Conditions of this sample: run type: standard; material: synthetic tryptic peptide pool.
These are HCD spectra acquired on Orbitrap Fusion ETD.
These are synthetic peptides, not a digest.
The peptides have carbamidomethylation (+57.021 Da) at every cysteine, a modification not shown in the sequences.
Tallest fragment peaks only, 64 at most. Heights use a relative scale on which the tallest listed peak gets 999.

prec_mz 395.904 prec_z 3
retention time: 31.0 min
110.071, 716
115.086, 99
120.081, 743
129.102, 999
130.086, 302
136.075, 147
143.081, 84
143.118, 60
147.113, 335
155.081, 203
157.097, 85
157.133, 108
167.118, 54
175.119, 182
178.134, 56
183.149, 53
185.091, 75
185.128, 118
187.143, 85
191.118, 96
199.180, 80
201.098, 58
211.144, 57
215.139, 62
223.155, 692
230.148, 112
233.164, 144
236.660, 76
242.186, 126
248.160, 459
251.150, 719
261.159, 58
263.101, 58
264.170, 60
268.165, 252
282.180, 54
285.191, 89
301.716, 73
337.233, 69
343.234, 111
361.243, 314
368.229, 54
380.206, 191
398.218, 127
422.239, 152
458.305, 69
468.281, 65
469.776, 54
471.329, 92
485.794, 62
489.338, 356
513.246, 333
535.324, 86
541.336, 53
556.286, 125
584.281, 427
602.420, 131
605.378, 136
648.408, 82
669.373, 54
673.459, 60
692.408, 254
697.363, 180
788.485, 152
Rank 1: HIFN(deam)AIKITK, probability 0.99
Modifications: deamidation on N4; Elemental formula: C56H92N14O14; Monoisotopic mass: 1184.6917 Da; Explained intensity: 76%; Bonds covered: 8 of 9; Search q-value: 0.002; Observed mass: 1184.690 Da; Residues the ladder does not order: H1-I2
Marked peaks:
y1-H2O	129.102
imm F	120.081
b2	251.150
imm H	110.071
a2	223.155
y2	248.160
b5	584.281
y4	489.338
y1	147.113
b4	513.246
y3	361.243
y1-NH3	130.086
b3-H2O	380.206
b6	697.363
y7	788.485
int IF-CO	233.164
y5	602.420
b3	398.218
int IK	242.186
a5	556.286
int AI	185.128
y2-H2O	230.148
y3-H2O	343.234
int AI-CO	157.133
y4-H2O	471.329
int IT-CO	187.143
y4-NH3++	236.660
y5++	301.716
y6++	337.233
y8++	468.281
int IT	215.139
y6	673.459
int FN(deam)	263.101
int IF	261.159
a6	669.373
b8++	469.776